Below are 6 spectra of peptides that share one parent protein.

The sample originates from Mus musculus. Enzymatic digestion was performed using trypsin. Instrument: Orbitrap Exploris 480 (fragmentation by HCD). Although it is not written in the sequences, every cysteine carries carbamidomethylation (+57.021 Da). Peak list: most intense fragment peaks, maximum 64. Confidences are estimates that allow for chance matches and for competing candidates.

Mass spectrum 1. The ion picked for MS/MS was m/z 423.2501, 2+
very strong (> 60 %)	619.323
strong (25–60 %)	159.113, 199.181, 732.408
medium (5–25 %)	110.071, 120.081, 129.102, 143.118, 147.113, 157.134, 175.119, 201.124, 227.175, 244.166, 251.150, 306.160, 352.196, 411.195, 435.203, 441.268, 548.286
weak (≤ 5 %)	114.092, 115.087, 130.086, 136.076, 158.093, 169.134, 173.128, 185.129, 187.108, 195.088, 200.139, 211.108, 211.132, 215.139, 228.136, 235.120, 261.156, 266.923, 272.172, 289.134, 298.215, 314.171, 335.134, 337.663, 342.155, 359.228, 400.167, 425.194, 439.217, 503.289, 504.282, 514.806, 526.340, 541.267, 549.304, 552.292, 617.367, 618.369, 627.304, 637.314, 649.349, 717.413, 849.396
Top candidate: ILAIEMR
Conf.: very high
Fragment assignments:
157.134: internal-LA-CO
158.093: y1-NH3
175.119: y1
185.129: internal-LA
199.181: a2
227.175: b2
289.134: y2-NH3
298.215: b3
306.160: y2
314.171: internal-AIE
435.203: y3
548.286: y4
619.323: y5
732.408: y6

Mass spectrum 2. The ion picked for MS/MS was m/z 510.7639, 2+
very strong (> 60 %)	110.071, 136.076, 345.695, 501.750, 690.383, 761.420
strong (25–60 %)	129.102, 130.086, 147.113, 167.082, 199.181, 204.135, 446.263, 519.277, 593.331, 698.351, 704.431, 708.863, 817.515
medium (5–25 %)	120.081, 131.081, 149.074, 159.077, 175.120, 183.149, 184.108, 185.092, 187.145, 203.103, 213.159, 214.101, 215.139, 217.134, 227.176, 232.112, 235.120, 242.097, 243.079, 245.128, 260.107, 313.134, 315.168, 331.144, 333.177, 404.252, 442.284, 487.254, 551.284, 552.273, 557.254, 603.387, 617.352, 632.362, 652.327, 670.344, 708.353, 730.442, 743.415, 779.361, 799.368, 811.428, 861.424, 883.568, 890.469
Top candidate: QMAPFLEGK
Conf.: very high
Fragment assignments:
120.081: imm(F)
129.102: y1-H2O
130.086: y1-NH3
147.113: y1
204.135: y2
217.134: internal-PF-CO
232.112: a2
242.097: b2-H2O
243.079: b2-NH3
245.128: internal-PF
260.107: b2
313.134: b3-H2O
315.168: y3-H2O
331.144: b3
333.177: y3
345.695: y6^2+
446.263: y4
487.254: internal-PFLE
557.254: b5-H2O
593.331: y5
670.344: b6-H2O
690.383: y6
743.415: y7-H2O
761.420: y7

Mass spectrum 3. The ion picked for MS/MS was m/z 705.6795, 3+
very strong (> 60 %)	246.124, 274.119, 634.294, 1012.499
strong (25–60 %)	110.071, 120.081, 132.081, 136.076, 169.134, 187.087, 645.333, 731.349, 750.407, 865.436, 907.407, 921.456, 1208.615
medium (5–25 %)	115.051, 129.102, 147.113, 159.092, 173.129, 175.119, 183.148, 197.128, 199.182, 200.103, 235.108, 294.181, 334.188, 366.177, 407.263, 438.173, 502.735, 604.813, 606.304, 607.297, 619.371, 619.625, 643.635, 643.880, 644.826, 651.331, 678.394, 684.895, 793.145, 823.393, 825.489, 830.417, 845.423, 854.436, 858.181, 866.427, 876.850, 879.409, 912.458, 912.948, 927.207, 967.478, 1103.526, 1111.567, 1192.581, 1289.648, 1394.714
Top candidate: SWPVHNGEPVFDVDEIFK
Conf.: very high
Fragment assignments:
110.071: imm(H)
120.081: imm(F)
129.102: y1-H2O
147.113: y1
159.092: imm(W)
169.134: internal-PV-CO
197.128: internal-PV
246.124: a2
274.119: b2
294.181: y2
334.188: internal-PVH
407.263: y3
438.173: internal-HNGE
502.735: b9^2+
604.813: y10^2+
607.297: b5
634.294: internal-PVHNGE
651.331: y5
750.407: y6
823.393: y14^2+
865.436: y7
879.409: a8
907.407: b8
912.458: y16-H2O^2+
912.948: y16-NH3^2+
921.456: y16^2+
1012.499: y8
1103.526: b10
1111.567: y9
1208.615: y10

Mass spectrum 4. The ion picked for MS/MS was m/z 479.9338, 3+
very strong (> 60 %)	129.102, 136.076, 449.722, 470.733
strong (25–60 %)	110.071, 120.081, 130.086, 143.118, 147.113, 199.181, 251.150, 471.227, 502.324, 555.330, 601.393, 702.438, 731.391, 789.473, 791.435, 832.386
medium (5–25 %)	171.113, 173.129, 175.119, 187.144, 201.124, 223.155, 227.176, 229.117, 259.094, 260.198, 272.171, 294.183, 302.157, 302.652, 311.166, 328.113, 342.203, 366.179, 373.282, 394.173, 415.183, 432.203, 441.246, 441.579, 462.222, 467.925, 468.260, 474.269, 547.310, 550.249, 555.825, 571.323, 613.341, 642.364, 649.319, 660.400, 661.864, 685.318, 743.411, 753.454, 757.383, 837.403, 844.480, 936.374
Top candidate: YKEEVSTVELIK
Conf.: very high
Fragment assignments:
129.102: y1-H2O
130.086: y1-NH3
136.076: imm(Y)
147.113: y1
187.144: y3^2+
260.198: y2
342.203: internal-VEL
373.282: y3
502.324: y4
550.249: b4
601.393: y5
649.319: b5
702.438: y6
789.473: y7
837.403: b7

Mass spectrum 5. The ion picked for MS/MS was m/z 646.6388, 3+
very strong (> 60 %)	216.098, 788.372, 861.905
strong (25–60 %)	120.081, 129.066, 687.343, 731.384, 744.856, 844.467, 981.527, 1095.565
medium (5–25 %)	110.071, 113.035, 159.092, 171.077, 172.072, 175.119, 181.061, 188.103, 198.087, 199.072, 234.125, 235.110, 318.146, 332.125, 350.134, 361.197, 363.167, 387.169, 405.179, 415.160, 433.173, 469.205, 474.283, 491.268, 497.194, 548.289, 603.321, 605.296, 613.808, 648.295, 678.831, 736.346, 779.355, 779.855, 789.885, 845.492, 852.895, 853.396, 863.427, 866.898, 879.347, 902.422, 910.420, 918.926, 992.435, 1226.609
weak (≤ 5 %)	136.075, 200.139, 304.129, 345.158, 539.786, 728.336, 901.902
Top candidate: TNFSDFMNHLQELWR
Conf.: very high
Fragment assignments:
110.071: imm(H)
120.081: imm(F)
159.092: imm(W)
175.119: y1
188.103: a2
198.087: b2-H2O
199.072: b2-NH3
216.098: b2
235.110: internal-FS
332.125: internal-FSD-H2O
345.158: b3-H2O
350.134: internal-FSD
361.197: y2
363.167: b3
433.173: b4-NH3
474.283: y3
491.268: y7^2+
548.289: y8^2+
603.321: y4
605.296: y9-NH3^2+
613.808: y9^2+
678.831: y10-NH3^2+
687.343: y10^2+
731.384: y5
736.346: y11-NH3^2+
744.856: y11^2+
779.855: y12-NH3^2+
788.372: y12^2+
844.467: y6
852.895: y13-H2O^2+
853.396: y13-NH3^2+
861.905: y13^2+
910.420: y14-NH3^2+
918.926: y14^2+
981.527: y7
1095.565: y8
1226.609: y9

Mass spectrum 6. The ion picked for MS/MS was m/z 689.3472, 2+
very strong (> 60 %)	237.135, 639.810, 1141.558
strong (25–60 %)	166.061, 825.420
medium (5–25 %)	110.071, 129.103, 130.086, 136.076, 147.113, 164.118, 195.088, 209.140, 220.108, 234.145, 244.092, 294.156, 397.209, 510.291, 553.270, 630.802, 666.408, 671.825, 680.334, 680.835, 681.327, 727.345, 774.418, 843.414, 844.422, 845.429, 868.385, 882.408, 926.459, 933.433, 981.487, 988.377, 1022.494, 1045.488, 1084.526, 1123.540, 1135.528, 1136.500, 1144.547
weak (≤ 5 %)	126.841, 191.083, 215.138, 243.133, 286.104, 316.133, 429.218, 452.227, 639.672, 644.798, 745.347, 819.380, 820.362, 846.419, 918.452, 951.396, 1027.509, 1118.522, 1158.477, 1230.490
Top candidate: VHGGTTPSMIYSK
Conf.: very high
Fragment assignments:
110.071: imm(H)
129.103: y1-H2O
130.086: y1-NH3
136.076: imm(Y)
147.113: y1
195.088: internal-HG
209.140: a2
234.145: y2
237.135: b2
294.156: b3
316.133: internal-PSM
397.209: y3
429.218: internal-PSMI
452.227: b5
510.291: y4
553.270: b6
630.802: y12-H2O^2+
639.810: y12^2+
680.334: p-H2O^2+
680.835: p-NH3^2+
825.420: y7
868.385: b9
926.459: y8
981.487: b10
1027.509: y9
1084.526: y10
1123.540: y11-H2O
1141.558: y11
1144.547: b11

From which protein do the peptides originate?
E3 ubiquitin-protein ligase RNF213 (Rnf213, E9Q555).